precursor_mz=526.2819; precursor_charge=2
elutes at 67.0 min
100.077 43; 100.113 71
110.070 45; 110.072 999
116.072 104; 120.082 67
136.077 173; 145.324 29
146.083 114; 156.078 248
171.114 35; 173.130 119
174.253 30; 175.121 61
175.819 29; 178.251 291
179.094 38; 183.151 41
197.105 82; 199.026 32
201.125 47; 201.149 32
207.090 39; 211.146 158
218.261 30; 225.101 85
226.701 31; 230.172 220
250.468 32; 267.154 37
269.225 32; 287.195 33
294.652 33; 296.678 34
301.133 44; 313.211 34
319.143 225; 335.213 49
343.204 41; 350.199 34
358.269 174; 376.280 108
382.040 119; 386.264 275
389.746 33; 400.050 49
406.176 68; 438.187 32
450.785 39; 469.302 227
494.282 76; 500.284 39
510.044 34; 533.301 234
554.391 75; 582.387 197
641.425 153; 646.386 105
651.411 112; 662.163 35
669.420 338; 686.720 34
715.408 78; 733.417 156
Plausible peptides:
#1 [TMT6plex]-GVM[Oxidation]LSHY (98%)
Chemical formula: C44[13C]4H75N10[15N]O13S
Mass error: +11.5 ppm
Bond coverage: 5 of 6
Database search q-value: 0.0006
Observed mass: 1050.549 Da
Termini: one end was not made by the enzyme
Peak identities: 110.072 is imm(H) | 136.077 is imm(Y) | 230.172 is cleaved tag | 287.195 is b1+ | 301.133 is y2-H2O+ | 319.143 is y2+ | 358.269 is a2+ | 386.264 is b2+ | 406.176 is y3+ | 469.302 is b3-CH4SO+ | 494.282 is p-CH4SO++ | 533.301 is b3+ | 582.387 is b4-CH4SO+ | 646.386 is b4+ | 669.420 is b5-CH4SO+ | 715.408 is b5-H2O+ | 733.417 is b5+

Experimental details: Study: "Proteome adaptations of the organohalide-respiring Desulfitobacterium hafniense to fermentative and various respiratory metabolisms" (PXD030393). Sample species: Desulfitobacterium hafniense DCB-2. Sample conditions: strain: DCB-2; material: cells; extract: OFF-Gel peptide fraction; fraction: 10. Protease for the digest: trypsin. Instrument: Orbitrap Fusion Lumos (fragmentation by HCD).